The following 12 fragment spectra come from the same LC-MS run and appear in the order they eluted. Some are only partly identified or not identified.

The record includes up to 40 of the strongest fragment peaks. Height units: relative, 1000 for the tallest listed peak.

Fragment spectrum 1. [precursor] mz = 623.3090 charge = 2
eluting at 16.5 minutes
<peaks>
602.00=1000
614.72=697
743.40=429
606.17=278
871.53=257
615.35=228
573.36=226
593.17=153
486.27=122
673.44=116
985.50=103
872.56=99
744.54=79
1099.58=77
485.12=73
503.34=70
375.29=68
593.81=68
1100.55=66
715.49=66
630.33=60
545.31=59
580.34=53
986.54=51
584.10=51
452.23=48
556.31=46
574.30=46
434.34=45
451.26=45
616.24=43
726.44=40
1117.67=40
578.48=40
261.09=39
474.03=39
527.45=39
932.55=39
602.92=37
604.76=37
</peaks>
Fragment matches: 261.09 y2, 375.29 y3, 503.34 y4, 673.44 y6, 932.55 y8, 573.36 b5, 630.33 b6, 743.40 b7, 871.53 b8, 985.50 b9, 1099.58 b10, 486.27 y4-NH3, 556.31 b5-NH3, 726.44 b7-NH3, 715.49 a7, 614.72 parent-H2O^2+, 574.30 b5 13C, 744.54 b7 13C, 872.56 b8 13C, 986.54 b9 13C, 1100.55 b10 13C
Interpretation: [+43.0058]-GGRC[+57.0215]VGIQNNK (very likely)
Chemical formula: C48H84N20O17S | Mass error: -0.8 ppm | Intensity explained: 54% | Cleavages seen: 7 of 10 | Taxon: Bacillus subtilis | Neutral mass: 1244.603 Da

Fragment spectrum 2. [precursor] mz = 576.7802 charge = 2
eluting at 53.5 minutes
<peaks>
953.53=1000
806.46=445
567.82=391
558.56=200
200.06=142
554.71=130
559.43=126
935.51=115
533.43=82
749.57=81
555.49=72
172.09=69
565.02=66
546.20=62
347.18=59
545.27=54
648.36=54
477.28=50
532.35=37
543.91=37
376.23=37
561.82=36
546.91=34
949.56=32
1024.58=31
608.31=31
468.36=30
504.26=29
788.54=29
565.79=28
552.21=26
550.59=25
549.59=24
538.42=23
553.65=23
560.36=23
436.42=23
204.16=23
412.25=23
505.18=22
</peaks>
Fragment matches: 204.16 y2, 533.43 y5, 648.36 y6, 749.57 y7, 806.46 y8, 953.53 y9, 1024.58 y10, 200.06 b2, 347.18 b3, 949.56 b9, 788.54 y8-H2O, 935.51 y9-H2O, 172.09 a2, 376.23 a4, 567.82 parent-H2O^2+
Interpretation: [+57.0215]-AAFGTDSLEGK (likely)
Neutral mass: 1151.546 Da

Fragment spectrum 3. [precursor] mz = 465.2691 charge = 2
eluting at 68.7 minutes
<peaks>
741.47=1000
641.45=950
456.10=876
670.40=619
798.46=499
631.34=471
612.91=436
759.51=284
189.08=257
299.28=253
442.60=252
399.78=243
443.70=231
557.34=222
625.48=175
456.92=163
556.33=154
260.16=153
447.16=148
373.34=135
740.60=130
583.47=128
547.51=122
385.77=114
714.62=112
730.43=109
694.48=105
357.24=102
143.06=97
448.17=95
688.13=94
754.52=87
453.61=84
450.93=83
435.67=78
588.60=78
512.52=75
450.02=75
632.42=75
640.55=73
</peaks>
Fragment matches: 189.08 y2, 260.16 y3, 373.34 y4, 631.34 y6, 759.51 y7, 299.28 b2, 557.34 b4, 670.40 b5, 741.47 b6, 798.46 b7, 399.78 b7^2+, 143.06 a1, 456.10 parent-H2O^2+, 632.42 y6 13C
Interpretation: [+57.0215]-IKEEIAGL (very likely)
Chemical formula: C41H72N10O14 | Mass error: +0.8 ppm | Intensity explained: 55% | Cleavages seen: 6 of 7 | Taxon: Bacillus subtilis | Neutral mass: 928.524 Da

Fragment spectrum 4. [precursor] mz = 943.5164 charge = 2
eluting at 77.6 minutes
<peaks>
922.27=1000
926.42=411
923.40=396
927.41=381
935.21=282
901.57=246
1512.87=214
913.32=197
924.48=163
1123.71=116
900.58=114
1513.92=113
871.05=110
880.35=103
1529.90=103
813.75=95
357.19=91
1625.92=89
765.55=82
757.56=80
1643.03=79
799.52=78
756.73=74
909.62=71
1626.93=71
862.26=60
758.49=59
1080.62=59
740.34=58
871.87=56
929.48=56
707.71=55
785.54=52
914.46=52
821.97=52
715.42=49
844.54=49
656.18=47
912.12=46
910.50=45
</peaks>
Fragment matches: 357.19 y3, 785.54 y7, 757.56 b6, 844.54 b7, 1529.90 b13, 765.55 b13^2+, 1643.03 b14, 821.97 b14^2+, 740.34 b6-NH3, 1512.87 b13-NH3, 1625.92 b14-NH3, 1513.92 b13-NH3 13C, 1626.93 b14-NH3 13C
Interpretation: [+43.0058]-RTLLTESKEEAIDLPK (long shot)
Neutral mass: 1885.018 Da

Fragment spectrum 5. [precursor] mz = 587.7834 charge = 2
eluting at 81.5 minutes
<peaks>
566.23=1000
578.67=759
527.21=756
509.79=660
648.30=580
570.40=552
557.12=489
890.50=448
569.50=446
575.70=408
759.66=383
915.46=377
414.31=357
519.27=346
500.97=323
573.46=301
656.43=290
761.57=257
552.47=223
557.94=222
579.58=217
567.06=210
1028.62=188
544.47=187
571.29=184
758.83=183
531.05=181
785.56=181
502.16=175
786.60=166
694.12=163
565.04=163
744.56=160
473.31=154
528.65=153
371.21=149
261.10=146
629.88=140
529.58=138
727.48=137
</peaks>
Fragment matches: 261.10 y2, 519.27 y4, 648.30 y5, 761.57 y6, 890.50 y7, 509.79 y8^2+, 414.31 b3, 527.21 b4, 656.43 b5, 785.56 b6, 1028.62 b8, 578.67 parent-H2O^2+
Interpretation: [+43.0058]-LQELEEENK (very likely)
Chemical formula: C48H79N13O21 | Mass error: +0.8 ppm | Intensity explained: 40% | Cleavages seen: 8 of 8 | Taxon: Bacillus subtilis | Neutral mass: 1173.552 Da

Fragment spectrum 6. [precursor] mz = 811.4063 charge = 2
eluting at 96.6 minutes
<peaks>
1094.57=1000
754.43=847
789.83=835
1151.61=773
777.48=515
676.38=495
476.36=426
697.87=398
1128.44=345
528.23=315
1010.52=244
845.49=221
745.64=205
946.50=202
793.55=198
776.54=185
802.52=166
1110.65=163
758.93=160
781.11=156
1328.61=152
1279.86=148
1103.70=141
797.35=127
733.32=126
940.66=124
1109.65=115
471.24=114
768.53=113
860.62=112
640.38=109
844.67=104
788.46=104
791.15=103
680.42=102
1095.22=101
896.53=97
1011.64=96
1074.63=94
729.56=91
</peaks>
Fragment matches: 476.36 y4, 676.38 y6, 777.48 y7, 940.66 y8, 1094.57 y10, 1151.61 y11, 640.38 y12^2+, 697.87 y13^2+, 754.43 y14^2+, 471.24 b4, 528.23 b5, 845.49 b8, 946.50 b9, 1328.61 b13-H2O, 802.52 parent-H2O^2+
Interpretation: [+43.0058]-AIDQGPGYTSISLEK (likely)
Neutral mass: 1620.798 Da

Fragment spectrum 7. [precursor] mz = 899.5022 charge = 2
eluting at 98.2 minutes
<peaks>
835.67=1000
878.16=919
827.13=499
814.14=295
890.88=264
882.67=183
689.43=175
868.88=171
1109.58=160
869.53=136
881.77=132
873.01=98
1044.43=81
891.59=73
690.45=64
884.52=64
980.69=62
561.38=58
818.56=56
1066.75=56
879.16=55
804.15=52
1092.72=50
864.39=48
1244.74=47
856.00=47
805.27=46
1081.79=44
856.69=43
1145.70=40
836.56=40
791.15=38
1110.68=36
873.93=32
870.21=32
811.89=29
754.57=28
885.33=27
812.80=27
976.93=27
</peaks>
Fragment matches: 689.43 y6, 818.56 y7, 1044.43 y9, 1145.70 y10, 1244.74 y11, 814.14 y14^2+, 754.57 b7, 980.69 b9, 1109.58 b10, 1092.72 b10-NH3, 890.88 parent-H2O^2+, 690.45 y6 13C, 1110.68 b10 13C
Interpretation: [+43.0058]-AGLIRVTPEELRAMAK (long shot)
Neutral mass: 1796.990 Da

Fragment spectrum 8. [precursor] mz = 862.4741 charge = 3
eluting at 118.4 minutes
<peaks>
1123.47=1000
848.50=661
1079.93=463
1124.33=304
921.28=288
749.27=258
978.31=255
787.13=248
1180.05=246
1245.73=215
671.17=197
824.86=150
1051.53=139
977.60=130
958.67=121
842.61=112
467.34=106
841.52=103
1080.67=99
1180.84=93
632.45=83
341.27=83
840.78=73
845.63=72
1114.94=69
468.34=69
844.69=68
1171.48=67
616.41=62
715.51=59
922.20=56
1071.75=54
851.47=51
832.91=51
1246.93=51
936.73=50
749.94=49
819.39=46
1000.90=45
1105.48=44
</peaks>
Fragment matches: 616.41 y7, 715.51 y8, 844.69 y9, 958.67 y10, 1245.73 y13, 921.28 y18^2+, 977.60 y19^2+, 1051.53 y20^2+, 1079.93 y21^2+, 1123.47 y22^2+, 749.27 y22^3+, 1180.05 y23^2+, 787.13 y23^3+, 824.86 y24^3+, 341.27 b3, 632.45 b6, 671.17 b12^2+, 467.34 b5-H2O, 845.63 a8, 1246.93 y13 13C
Interpretation: [+43.0058]-ALLSGFLKPRVDSTVNEVNAGGVAK (toss-up)
Neutral mass: 2584.400 Da

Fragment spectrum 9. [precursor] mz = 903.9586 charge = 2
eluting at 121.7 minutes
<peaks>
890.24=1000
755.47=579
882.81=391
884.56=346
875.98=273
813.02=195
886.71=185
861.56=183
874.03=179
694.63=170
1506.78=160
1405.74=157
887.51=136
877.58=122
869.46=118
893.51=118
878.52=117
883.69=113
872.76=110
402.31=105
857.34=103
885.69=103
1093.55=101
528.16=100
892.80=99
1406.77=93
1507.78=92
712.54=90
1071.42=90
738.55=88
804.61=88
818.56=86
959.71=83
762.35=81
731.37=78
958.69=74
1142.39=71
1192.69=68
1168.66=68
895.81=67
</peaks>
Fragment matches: 402.31 y4, 818.56 y16^2+, 1093.55 b9, 1192.69 b10, 1405.74 b13, 1506.78 b14, 528.16 b4-NH3, 895.81 parent-NH3^2+, 1406.77 b13 13C, 1507.78 b14 13C
Interpretation: [+43.0058]-QMLEYGTNIVGGVTPGK (toss-up)
Neutral mass: 1805.903 Da

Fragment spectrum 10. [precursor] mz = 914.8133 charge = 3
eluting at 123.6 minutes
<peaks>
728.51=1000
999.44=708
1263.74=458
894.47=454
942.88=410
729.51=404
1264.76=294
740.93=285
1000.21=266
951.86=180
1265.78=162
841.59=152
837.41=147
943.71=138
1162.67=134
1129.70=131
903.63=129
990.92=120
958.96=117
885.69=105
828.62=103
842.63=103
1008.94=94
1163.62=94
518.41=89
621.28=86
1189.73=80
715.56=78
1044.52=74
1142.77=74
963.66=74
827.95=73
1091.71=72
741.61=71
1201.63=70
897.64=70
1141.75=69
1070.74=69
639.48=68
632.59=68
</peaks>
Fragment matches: 518.41 y5, 728.51 y7, 841.59 y8, 1070.74 y10, 740.93 y14^2+, 1091.71 b9, 1162.67 b10, 1263.74 b11, 632.59 b11^2+, 837.41 b15^2+, 951.86 b17^2+, 827.95 b15-H2O^2+, 729.51 y7 13C, 842.63 y8 13C, 1163.62 b10 13C, 1264.76 b11 13C
Interpretation: [+43.0058]-AINRMGFEEATPIQAQTIPLGLSNK (long shot)
Neutral mass: 2741.418 Da

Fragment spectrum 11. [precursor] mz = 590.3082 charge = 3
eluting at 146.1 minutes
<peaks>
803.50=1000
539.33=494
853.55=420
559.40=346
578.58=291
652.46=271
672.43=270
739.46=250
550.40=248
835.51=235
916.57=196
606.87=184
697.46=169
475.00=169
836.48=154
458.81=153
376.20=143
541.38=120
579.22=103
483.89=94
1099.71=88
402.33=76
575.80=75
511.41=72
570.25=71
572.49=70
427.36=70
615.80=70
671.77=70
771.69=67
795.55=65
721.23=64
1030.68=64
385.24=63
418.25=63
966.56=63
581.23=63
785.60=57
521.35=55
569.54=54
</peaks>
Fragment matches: 376.20 y3, 539.33 y4, 652.46 y5, 739.46 y6, 853.55 y7, 427.36 y7^2+, 966.56 y8, 483.89 y8^2+, 785.60 y13^2+, 541.38 b4, 803.50 b6, 402.33 b6^2+, 916.57 b7, 458.81 b7^2+, 1030.68 b8, 559.40 b9^2+, 615.80 b10^2+, 697.46 b11^2+, 521.35 y4-H2O, 835.51 y7-H2O, 418.25 y7-H2O^2+, 475.00 y8-H2O^2+, 1099.71 b9-H2O, 550.40 b9-H2O^2+, 672.43 b5 or y11^2+, 836.48 y7-H2O 13C
Interpretation: [+43.0058]-RLLDMMINSIYTQK (likely)
Neutral mass: 1767.903 Da

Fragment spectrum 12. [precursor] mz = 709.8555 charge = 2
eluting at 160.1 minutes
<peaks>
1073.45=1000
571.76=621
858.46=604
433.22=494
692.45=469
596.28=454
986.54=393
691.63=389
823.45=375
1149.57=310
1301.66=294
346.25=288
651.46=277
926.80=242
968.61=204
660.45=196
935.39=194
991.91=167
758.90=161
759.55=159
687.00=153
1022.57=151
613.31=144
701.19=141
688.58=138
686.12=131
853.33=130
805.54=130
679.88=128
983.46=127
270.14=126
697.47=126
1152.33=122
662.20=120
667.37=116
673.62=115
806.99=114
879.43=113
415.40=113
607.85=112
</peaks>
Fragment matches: 346.25 y3, 433.22 y4, 660.45 y6, 823.45 y7, 986.54 y8, 1149.57 y9, 270.14 b2, 596.28 b4, 759.55 b5, 858.46 b6, 1073.45 b8, 1301.66 b10, 968.61 b7-H2O, 701.19 parent-H2O^2+
Interpretation: [+43.0058]-LLYYYVQSPMV (very likely)
Chemical formula: C68H99N13O18S | Mass error: +0.9 ppm | Intensity explained: 51% | Cleavages seen: 8 of 10 | Taxon: Bacillus subtilis | Neutral mass: 1417.696 Da

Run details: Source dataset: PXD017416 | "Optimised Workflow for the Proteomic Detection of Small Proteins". The analysed material came from Bacillus subtilis subsp. subtilis str. 168. Cells sonicated; optional small-protein enrichment on 8.5 nm pore styrene-divinylbenzene resin; TCEP/iodoacetamide; digestion with trypsin, Lys-C or Arg-C (RapiGest in main experiment); C18 tips; nanoLC C18 20 cm; top20 CID on Orbitrap Elite or top10 HCD on Q Exactive. Conditions of this sample: strain: 168 trp+; material: cells; extract: Lys-C digest; method: LTQ Orbitrap Elite, CID. Enzymatic digestion was performed using trypsin. Fragmentation was done with CID. Fragment tolerance: 0.5 m/z.